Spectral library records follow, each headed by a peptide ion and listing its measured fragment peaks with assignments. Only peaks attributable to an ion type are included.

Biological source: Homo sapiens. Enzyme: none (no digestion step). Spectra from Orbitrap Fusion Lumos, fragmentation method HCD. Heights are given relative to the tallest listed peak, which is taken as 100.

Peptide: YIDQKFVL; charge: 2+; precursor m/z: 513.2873
894.471 9 <b7>
862.504 8 <y7>
795.404 20 <b6>
777.394 5 <b6-H2O>
749.419 30 <y6>
731.409 10 <y6-H2O>
648.335 7 <b5>
634.393 6 <y5>
519.257 28 <DQKF internal>
506.334 9 <y4>
372.188 12 <DQK internal>
277.155 14 <b2>
249.160 100 <a2>
244.093 11 <DQ internal>
231.170 5 <y2>
136.076 76 <Imm-Y>
132.102 26 <y1>
120.081 8 <Imm-F>
Certainty: 99%